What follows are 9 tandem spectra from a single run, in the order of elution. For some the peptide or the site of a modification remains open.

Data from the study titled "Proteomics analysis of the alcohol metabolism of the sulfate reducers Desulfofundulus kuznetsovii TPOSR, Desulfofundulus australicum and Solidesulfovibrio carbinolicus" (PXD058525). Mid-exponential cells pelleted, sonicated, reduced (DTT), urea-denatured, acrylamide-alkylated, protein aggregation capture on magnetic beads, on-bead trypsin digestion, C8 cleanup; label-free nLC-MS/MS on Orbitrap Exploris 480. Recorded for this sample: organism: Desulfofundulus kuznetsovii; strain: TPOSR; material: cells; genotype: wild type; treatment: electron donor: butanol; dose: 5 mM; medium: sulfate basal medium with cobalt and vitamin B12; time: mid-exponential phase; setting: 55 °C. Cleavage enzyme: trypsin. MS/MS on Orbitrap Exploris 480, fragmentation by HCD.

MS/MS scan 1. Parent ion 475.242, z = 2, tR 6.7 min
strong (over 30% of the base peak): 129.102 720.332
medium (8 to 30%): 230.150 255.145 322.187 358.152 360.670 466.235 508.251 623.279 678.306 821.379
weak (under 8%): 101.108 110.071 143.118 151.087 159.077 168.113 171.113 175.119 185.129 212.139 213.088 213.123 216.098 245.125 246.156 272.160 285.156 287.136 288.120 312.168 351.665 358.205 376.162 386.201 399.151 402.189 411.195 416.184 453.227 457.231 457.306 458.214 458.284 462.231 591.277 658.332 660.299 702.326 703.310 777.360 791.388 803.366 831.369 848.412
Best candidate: KTPDGEFR [good, 95%]
Explained intensity: 59%
Cleavages seen: 6 of 7
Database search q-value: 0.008
Precursor neutral mass: 948.469 Da
Labelled peaks: 101.108: a1 | 175.119: y1 | 212.139: b2-H2O | 213.088: int PD | 213.123: b2-NH3 | 230.150: b2 | 322.187: y2 | 351.665: y6-H2O²⁺ | 360.670: y6²⁺ | 399.151: int PDGE | 402.189: y7-H2O²⁺ | 411.195: y7²⁺ | 466.235: precursor-H2O²⁺ | 508.251: y4 | 623.279: y5 | 702.326: y6-H2O | 703.310: y6-NH3 | 720.332: y6 | 803.366: y7-H2O | 821.379: y7

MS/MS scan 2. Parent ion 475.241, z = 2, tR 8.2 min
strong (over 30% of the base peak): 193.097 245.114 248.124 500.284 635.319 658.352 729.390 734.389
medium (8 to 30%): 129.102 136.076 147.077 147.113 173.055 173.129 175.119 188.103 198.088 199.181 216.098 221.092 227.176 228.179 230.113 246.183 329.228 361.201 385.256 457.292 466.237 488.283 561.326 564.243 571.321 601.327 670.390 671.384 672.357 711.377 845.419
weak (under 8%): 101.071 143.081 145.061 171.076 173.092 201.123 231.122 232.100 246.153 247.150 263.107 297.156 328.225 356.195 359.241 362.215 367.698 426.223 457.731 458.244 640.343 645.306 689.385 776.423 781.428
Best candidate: NTVM(+15.99)EIAR [good, 90%]
Explained intensity: 24%
Cleavages seen: 5 of 7
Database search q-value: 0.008
Precursor neutral mass: 948.467 Da
Labelled peaks: 175.119: y1 | 188.103: a2 | 198.088: b2-H2O | 216.098: b2 | 297.156: b3-H2O | 359.241: y3 | 367.698: y6²⁺ | 466.237: precursor-H2O²⁺ | 488.283: y4 | 571.321: y5-CH4SO | 635.319: y5 | 670.390: y6-CH4SO | 734.389: y6

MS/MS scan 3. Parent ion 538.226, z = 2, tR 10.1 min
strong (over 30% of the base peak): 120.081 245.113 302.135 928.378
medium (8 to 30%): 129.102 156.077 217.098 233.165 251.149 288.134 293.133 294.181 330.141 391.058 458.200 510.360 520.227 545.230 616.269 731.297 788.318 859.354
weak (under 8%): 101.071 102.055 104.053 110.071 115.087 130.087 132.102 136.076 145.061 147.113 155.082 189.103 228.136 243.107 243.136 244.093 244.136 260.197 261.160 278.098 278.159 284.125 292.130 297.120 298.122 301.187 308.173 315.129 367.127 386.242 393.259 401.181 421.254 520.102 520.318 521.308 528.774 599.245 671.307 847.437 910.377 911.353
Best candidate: unassigned
Precursor neutral mass: 1074.437 Da

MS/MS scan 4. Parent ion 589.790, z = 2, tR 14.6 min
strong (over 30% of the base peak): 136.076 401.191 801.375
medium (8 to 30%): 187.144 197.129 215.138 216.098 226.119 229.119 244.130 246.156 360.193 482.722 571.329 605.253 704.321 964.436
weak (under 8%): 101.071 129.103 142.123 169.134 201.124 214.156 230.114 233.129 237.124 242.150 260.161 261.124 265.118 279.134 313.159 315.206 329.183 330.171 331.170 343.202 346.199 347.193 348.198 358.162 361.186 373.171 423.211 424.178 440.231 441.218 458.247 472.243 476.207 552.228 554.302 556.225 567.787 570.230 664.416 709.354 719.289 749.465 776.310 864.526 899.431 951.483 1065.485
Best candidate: LTYPVEDDAR [firm, 99%]
Explained intensity: 69%
Cleavages seen: 8 of 9
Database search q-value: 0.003
Precursor neutral mass: 1177.565 Da
Labelled peaks: 136.076: imm Y | 187.144: a2 | 197.129: b2-H2O | 201.124: int VE-CO | 215.138: b2 | 229.119: int VE | 233.129: int YP-CO | 237.124: int TY-CO | 246.156: y2 | 261.124: int YP | 265.118: int TY | 360.193: b3-H2O | 361.186: y3 | 401.191: y7²⁺ | 476.207: y4 | 482.722: y8²⁺ | 556.225: int PVEDD | 605.253: y5 | 704.321: y6 | 801.375: y7 | 964.436: y8 | 1065.485: y9

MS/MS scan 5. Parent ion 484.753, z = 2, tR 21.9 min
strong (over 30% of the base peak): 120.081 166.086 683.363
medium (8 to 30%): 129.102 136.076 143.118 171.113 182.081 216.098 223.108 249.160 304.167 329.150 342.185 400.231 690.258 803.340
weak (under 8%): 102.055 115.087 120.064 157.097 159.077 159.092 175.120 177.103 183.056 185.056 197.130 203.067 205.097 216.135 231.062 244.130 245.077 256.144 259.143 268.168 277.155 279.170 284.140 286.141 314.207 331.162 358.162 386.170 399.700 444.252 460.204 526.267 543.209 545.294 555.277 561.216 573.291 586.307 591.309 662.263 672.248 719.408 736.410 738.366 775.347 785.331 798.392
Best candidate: GLDPWPGAR [fair, 70%]
Precursor neutral mass: 967.491 Da
Labelled peaks: 143.118: a2 | 159.092: imm W | 171.113: b2 | 175.120: y1 | 286.141: b3 | 342.185: y6²⁺ | 399.700: y7²⁺ | 400.231: y4 | 586.307: y5 | 683.363: y6 | 798.392: y7

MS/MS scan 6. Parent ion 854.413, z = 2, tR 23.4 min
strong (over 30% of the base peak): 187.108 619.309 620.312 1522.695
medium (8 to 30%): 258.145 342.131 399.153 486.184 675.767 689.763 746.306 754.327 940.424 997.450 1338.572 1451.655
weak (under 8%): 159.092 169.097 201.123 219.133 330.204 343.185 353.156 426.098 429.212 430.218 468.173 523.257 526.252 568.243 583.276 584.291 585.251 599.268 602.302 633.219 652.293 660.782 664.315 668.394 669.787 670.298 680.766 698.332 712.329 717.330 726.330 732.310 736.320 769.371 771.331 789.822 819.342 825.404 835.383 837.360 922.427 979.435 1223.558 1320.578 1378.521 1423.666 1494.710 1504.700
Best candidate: no peptide assigned
Precursor neutral mass: 1706.811 Da

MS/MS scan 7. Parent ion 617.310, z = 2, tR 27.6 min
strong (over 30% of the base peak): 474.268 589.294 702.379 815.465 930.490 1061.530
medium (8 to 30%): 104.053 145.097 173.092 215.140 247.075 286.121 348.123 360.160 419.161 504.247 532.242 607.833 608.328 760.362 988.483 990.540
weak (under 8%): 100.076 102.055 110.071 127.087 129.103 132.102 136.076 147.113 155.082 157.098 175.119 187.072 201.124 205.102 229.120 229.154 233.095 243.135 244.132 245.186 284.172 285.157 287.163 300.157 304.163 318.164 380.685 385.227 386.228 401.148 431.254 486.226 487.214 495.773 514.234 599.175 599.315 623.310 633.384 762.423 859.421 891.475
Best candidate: ATMDIIDGIER [firm, 98%]
Explained intensity: 78%
Cleavages seen: 8 of 10
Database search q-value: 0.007
Precursor neutral mass: 1232.605 Da
Labelled peaks: 102.055: imm E | 104.053: imm M | 145.097: a2 | 155.082: b2-H2O | 173.092: b2 | 175.119: y1 | 201.124: int DI-CO | 205.102: int TM-CO | 215.140: int IE-CO | 229.120: int DI | 233.095: int TM | 243.135: int IE | 247.075: int MD | 286.121: b3-H2O | 300.157: int GIE | 304.163: y2 | 348.123: int TMD | 360.160: int MDI | 401.148: b4-H2O | 419.161: b4 | 474.268: y4 | 504.247: a5 | 514.234: b5-H2O | 532.242: b5 | 589.294: y5 | 702.379: y6 | 760.362: b7 | 815.465: y7 | 930.490: y8 | 1061.530: y9

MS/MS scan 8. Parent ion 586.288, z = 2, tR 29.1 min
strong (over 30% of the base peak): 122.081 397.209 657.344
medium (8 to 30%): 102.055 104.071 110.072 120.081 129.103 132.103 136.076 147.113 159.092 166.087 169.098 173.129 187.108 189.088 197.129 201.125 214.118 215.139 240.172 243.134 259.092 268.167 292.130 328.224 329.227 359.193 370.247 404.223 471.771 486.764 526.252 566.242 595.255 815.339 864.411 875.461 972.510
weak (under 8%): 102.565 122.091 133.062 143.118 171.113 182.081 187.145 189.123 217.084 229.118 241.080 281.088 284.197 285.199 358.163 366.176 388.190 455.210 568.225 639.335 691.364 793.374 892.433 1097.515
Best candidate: none found
Precursor neutral mass: 1170.561 Da

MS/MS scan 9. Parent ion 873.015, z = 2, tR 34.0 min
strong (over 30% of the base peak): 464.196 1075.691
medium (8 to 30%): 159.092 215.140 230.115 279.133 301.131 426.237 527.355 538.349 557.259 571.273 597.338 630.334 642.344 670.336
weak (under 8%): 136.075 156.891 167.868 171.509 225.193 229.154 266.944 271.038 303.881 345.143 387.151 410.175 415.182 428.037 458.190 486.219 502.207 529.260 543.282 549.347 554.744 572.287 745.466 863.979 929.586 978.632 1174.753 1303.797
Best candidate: IAAGEEVPPLAGIPVAIK [good, 90%]
Explained intensity: 42%
Cleavages seen: 5 of 17
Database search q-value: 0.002
Precursor neutral mass: 1744.015 Da
Labelled peaks: 387.151: int AGEE | 415.182: int GEEV | 527.355: y5 | 538.349: y11²⁺ | 571.273: b6 | 642.344: a7 | 670.336: b7 | 978.632: y10 | 1075.691: y11 | 1174.753: y12 | 1303.797: y13